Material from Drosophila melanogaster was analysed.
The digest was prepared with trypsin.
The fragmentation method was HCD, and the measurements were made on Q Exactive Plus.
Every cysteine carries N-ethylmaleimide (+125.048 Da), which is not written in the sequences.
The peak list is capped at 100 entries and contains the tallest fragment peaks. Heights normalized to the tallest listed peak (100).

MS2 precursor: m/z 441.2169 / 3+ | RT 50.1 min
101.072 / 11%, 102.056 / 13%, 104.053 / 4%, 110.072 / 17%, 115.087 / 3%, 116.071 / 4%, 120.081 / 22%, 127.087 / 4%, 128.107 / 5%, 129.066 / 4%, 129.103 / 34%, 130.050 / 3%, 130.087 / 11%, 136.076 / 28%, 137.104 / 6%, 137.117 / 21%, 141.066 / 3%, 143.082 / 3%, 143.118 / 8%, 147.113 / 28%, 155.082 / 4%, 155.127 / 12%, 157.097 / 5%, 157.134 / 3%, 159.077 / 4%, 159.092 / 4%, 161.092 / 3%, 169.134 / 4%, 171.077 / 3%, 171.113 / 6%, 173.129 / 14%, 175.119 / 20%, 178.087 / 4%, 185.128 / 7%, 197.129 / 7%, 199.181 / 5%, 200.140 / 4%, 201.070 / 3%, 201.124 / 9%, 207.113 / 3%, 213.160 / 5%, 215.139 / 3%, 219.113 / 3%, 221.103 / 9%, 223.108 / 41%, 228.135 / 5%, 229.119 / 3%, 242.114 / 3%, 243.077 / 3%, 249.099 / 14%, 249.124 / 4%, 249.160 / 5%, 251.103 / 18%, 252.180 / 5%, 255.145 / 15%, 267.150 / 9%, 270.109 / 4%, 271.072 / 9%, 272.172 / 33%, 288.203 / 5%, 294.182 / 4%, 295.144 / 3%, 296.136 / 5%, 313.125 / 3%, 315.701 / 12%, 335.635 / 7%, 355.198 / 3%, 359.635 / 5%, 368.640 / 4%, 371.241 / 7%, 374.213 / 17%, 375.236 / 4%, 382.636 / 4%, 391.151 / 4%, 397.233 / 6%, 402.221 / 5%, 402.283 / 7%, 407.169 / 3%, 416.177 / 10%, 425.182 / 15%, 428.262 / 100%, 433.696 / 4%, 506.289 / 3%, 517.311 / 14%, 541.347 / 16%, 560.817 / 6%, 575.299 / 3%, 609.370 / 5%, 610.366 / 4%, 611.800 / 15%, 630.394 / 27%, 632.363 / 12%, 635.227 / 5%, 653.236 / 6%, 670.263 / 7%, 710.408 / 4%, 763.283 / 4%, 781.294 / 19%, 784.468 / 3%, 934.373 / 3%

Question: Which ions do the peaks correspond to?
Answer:
immonium Q 101.072
immonium E 102.056
immonium H 110.072
b2-H2O 141.066
b2 159.077
y1 175.119
y2-NH3 255.145
y2 272.172
b3 296.136
y3 371.241
b6-NH3++ 382.636
b6++ 391.151
y4 428.262
y5 541.347
b5-H2O 635.227
b5 653.236
b6-H2O 763.283
b6 781.294
b8-NH3 934.373

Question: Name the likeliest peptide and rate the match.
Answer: GTHCEQIGVPR (prob. 99%)

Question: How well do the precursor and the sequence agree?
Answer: The calculated value is m/z 441.2154, and the resulting error is +3.3 ppm.